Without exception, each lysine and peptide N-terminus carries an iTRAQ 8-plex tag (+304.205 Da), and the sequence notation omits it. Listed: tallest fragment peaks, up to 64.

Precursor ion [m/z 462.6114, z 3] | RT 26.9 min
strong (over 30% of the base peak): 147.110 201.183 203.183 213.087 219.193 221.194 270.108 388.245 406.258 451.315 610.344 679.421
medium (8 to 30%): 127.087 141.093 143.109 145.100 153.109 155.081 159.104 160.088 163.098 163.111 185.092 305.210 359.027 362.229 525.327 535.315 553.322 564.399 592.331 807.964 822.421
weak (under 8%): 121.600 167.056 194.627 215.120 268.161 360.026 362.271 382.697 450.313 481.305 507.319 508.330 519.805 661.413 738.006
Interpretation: TFGPDLK, probability 0.99
Mods: only the fixed ones
Elemental formula: C50[13C]14H104N14[15N]2O17
Calculated monoisotopic mass: 1384.8176 Da
Backbone bonds with an ion: 6 of 6
Precursor neutral mass: 1384.812 Da
Order not shown by the fragments: none
Fragment assignments:
| m/z | ion |
|---|---|
| 270.11 | int(GPD) |
| 305.21 | whole tag |
| 406.26 | b1 |
| 451.32 | y1 |
| 525.33 | a2 |
| 535.32 | b2-H2O |
| 553.32 | b2 |
| 564.40 | y2 |
| 592.33 | b3-H2O |
| 610.34 | b3 |
| 661.41 | y3-H2O |
| 679.42 | y3 |
| 822.42 | b5 |

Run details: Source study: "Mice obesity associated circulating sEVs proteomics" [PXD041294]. The enzyme used for digestion was trypsin. These spectra were measured on Q Exactive.